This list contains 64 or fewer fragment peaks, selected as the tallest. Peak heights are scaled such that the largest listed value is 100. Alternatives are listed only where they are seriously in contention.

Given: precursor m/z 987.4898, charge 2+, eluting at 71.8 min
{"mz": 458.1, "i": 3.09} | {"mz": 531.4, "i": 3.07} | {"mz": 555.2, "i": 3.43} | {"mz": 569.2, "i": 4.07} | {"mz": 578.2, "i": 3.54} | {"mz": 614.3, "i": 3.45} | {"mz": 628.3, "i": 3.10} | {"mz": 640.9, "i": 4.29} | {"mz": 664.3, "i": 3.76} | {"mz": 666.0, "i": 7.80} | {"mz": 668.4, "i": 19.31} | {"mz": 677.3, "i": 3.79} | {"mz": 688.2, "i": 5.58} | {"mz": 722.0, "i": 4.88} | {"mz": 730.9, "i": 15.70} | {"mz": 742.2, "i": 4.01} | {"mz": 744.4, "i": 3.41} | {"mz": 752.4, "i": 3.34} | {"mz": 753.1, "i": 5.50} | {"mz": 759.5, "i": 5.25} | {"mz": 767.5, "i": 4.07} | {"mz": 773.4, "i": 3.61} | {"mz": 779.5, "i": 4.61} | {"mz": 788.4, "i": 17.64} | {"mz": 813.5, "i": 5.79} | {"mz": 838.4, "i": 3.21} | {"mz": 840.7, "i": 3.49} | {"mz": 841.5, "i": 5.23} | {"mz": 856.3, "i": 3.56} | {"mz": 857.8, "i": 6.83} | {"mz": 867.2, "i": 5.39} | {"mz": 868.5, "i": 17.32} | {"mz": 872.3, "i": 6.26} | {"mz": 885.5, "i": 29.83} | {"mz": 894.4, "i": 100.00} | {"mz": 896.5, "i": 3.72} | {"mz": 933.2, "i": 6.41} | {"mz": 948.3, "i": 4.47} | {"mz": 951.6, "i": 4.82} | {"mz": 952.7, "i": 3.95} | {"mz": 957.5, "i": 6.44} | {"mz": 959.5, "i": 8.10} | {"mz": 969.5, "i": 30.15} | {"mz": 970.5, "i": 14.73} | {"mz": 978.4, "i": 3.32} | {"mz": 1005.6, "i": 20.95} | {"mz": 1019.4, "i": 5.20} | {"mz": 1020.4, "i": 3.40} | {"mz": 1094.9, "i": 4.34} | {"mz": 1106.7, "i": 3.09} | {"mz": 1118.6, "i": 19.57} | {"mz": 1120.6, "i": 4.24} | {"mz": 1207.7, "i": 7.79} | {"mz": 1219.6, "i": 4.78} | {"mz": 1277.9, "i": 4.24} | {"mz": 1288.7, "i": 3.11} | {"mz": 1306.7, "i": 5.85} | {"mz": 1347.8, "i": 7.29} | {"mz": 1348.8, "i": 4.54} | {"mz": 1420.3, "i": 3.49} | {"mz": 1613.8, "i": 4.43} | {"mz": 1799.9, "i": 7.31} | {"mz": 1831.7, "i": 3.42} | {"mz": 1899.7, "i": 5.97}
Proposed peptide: ADPDDLQTLHTVHLQDR (99%)
Bonds covered: 12 of 16; From protein: Calpain-5 (CAPN5, A0A8C0P1B0); Observed mass: 1972.965 Da
Interpreted peaks: y15^2+ at 894.4; b9 at 969.5; y15-H2O^2+ at 885.5; y8 at 1005.6; y9 at 1118.6; y5 at 668.4; y13^2+ at 788.4; y7 at 868.5; y12^2+ at 730.9; b9 M+1 at 970.5; b11 at 1207.7; b16 at 1799.9; y11 at 1347.8; b12 at 1306.7; b9-H2O at 951.6; y10 at 1219.6; y11 M+1 at 1348.8; y6 at 767.5; b8 at 856.3; b8-H2O at 838.4; b12-H2O at 1288.7; b10 at 1106.7; y4 at 531.4

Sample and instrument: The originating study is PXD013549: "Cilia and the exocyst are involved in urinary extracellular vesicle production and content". Species of origin: Canis lupus familiaris. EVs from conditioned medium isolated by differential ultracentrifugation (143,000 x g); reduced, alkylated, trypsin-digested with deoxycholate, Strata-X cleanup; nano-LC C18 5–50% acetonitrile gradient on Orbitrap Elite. Digestion enzyme: trypsin. Instrument used: LTQ Orbitrap Elite. Fragments were measured at unit resolution, so match them within 0.5 m/z.